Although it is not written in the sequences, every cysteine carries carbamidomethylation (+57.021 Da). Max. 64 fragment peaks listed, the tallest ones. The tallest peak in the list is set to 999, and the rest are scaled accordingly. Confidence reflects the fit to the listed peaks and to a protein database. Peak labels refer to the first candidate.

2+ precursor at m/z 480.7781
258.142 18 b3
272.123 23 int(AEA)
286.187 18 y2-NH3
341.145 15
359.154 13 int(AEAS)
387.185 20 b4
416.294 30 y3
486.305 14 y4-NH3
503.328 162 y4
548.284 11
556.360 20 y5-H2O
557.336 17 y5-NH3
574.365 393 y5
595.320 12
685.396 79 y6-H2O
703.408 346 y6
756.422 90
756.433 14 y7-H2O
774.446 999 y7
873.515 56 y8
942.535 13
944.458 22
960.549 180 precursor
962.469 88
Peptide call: SVAEASLKR (0.99)
PTMs: none | Elemental formula: C40H73N13O14 | Calculated monoisotopic mass: 959.5400 Da | Mass error: +1.7 ppm | Cleavages seen: 6 of 8 | Source protein: Aldo/keto reductase family protein (CCNA_03097, A0A0H3CCD3) | Residues: 110-118 | Species: Caulobacter vibrioides

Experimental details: Biological source: Caulobacter vibrioides NA1000. Experimental condition: strain: NA1000; material: whole cells. Peptides were produced with trypsin as the protease. The data come from timsTOF Pro.